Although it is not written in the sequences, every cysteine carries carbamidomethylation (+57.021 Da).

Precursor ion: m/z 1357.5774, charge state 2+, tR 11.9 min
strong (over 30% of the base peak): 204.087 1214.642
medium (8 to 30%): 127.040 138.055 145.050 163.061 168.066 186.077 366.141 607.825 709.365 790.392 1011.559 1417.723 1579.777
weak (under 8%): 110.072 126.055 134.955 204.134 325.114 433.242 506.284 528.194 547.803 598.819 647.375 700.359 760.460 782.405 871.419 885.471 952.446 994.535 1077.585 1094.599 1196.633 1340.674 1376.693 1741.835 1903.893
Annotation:
110.072,immonium H
138.055,HexNAc fragment
168.066,HexNAc-2H2O
186.077,HexNAc-H2O
204.087,HexNAc
204.134,y2
366.141,HexHexNAc
433.242,y4
506.284,Y0^2
528.194,Hex2HexNAc
607.825,Y1^2
647.375,y6
709.365,Y2^2
760.460,y7
790.392,Y3^2
871.419,Y4^2
952.446,Y5^2
1011.559,Y0
1214.642,Y1
1417.723,Y2
1579.777,Y3
1741.835,Y4
1903.893,Y5
Putative peptide: HN[+1702.5813]LTITQGK - 90%
Modified residues: an N-glycan of composition HexNAc2Hex8 on N2
Formula: C107H180N16O64
Mass error: +3.0 ppm
Explained intensity: 77%
Bonds covered: 4 of 8
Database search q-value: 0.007
Protein: Insulin receptor (INSR, P06213)
Protein positions: 444-452
Taxon: Homo sapiens

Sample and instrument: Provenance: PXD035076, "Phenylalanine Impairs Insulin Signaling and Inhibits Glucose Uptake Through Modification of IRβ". This sample is of Homo sapiens origin. Sample details: strain: HepG2; material: cells; genotype: ectopic expression of FLAG-tagged insulin receptor; extract: anti-FLAG immunoprecipitation of insulin receptor, on-bead trypsin digest. The peptides come from proteins digested with trypsin. Measured on Orbitrap Fusion Lumos (HCD).